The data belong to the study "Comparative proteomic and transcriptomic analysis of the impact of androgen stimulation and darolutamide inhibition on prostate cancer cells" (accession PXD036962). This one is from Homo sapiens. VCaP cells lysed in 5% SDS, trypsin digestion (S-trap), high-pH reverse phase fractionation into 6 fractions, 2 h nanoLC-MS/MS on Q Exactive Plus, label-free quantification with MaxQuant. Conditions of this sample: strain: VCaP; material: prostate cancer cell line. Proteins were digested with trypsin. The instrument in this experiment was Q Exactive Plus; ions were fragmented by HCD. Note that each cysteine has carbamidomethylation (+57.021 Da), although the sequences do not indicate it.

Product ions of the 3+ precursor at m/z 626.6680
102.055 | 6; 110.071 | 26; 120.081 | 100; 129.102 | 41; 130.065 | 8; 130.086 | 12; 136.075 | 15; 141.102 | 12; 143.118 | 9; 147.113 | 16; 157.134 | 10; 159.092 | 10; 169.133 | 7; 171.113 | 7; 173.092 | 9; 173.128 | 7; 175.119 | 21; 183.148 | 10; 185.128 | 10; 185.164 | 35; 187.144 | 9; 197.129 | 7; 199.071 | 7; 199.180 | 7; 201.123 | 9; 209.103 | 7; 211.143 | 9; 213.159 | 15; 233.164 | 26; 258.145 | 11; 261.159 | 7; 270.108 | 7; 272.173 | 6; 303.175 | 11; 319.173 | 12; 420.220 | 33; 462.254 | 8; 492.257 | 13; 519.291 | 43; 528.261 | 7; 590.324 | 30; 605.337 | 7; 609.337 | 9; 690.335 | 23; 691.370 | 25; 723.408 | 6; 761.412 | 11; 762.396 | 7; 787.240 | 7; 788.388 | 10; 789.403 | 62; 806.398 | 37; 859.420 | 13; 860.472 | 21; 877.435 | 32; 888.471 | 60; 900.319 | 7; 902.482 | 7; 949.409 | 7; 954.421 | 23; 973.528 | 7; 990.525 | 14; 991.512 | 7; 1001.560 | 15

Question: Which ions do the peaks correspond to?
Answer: y(1) +R (175.119) | y(3) +SG (319.173) | y(4) +T (420.220) | y(5) +V (519.291) | y(6) +A (590.324) | y(7) +T (691.370) | y(8) +D (806.398) | y(9) +A (877.435) | y(10) +L (990.525) | b(5) (690.335) | b(6) +V (789.403) | b(7) +V (888.471) | b(8) +L (1001.560) | y(8)-H2O (788.388) | y(9)-H2O (859.420) | a(6) (761.412) | a(7) (860.472) | int(AV-CO) (143.118) | int(LA-CO) (157.134) | int(AV) (171.113) | int(TA) (173.092) | int(VT-CO) (173.128) | int(LA) (185.128) | int(VL-CO) (185.164) | int(VT) (201.123) | int(VL) (213.159) | immonium E (102.055) | immonium F (120.081) | immonium W (159.092)

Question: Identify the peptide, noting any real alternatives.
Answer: FREWAVVLADTAVTSGR
Estimated confidence: 0.99

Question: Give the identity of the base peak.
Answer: The peak at m/z 120.081 belongs to immonium F, i.e. the immonium ion of phenylalanine.

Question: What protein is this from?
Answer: SPRY domain-containing protein 4 (SPRYD4, Q8WW59), residues 71 to 87.

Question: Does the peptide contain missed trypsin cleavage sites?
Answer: Missed after R2; count 1.